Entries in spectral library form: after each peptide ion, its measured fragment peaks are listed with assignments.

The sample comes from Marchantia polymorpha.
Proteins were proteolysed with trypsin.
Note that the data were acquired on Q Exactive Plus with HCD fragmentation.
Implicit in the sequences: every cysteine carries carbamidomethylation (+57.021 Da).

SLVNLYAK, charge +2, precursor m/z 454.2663
173.128 / 100% (a2)
120.081 / 63%
219.149 / 50%
707.407 / 43% (y6)
561.268 / 38%
247.144 / 32%
201.123 / 30% (b2)
129.102 / 29% (y1-H2O)
660.337 / 28%
147.113 / 20% (y1)
608.339 / 19% (y5)
200.139 / 14% (y2-H2O)
684.401 / 14%
175.119 / 13%
381.212 / 12% (y3)
327.202 / 12% (LVN internal)
260.196 / 12%
335.174 / 12%
235.074 / 11%
154.050 / 11%
672.426 / 11%
136.076 / 11% (imm(Y))
214.118 / 10%
516.314 / 9%
130.086 / 9% (y1-NH3)
218.149 / 9% (y2)
228.133 / 7%
391.197 / 6% (NLY internal)
494.298 / 6% (y4)
171.076 / 6%
185.164 / 6%
387.272 / 5%
559.344 / 5%
141.102 / 5%
102.055 / 5%
415.163 / 5%
136.039 / 4%
284.123 / 4%
183.149 / 4%
759.402 / 4%
577.228 / 4%
183.112 / 4% (b2-H2O)
930.462 / 4%
348.159 / 4%
446.260 / 4%
387.169 / 4%
676.296 / 3%
143.081 / 3%
591.306 / 3%
413.238 / 3%
227.102 / 3%
116.070 / 3%
667.288 / 3%
587.348 / 3%
642.325 / 3%
187.107 / 3%
464.216 / 3%
281.138 / 3%
799.425 / 3%
282.180 / 3% (b3-H2O)
274.187 / 3%
437.203 / 3%
543.260 / 3%
169.097 / 3%
Probability: 0.99

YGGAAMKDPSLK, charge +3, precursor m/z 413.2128
136.075 / 100% (imm(Y))
444.280 / 33% (y4)
129.102 / 23% (y1-H2O)
631.284 / 16%
537.783 / 13% (y11++)
147.044 / 13%
147.112 / 13% (y1)
120.081 / 12%
267.108 / 12%
560.768 / 11%
119.049 / 10%
175.118 / 9%
505.249 / 9%
130.086 / 8% (y1-NH3)
374.250 / 8%
117.102 / 8%
186.087 / 7% (GGA internal)
560.272 / 7%
846.431 / 7%
731.402 / 6%
687.405 / 6% (y6)
487.331 / 6%
260.196 / 6% (y2)
548.322 / 6%
257.123 / 5% (GGAA internal)
616.376 / 5%
247.107 / 5%
423.719 / 5%
559.310 / 5% (y5)
818.437 / 5% (y7)
228.134 / 4%
366.206 / 4%
445.293 / 4%
249.123 / 4%
170.060 / 4%
102.055 / 4%
193.097 / 4% (a2)
357.213 / 3%
426.270 / 3% (y4-H2O)
272.172 / 3%
221.091 / 3% (b2)
211.107 / 3%
312.166 / 3%
509.271 / 3% (y10++)
347.228 / 3% (y3)
185.091 / 3% (PS internal)
574.263 / 3%
141.066 / 3%
547.318 / 3%
104.053 / 3% (imm(M))
276.153 / 3%
356.192 / 3%
148.075 / 3%
229.130 / 3%
614.332 / 3%
388.163 / 3%
356.707 / 3%
395.197 / 3%
299.686 / 3%
110.071 / 2%
233.091 / 2%
375.167 / 2% (MKD internal)
613.274 / 2%
815.366 / 2%
Probability: 0.99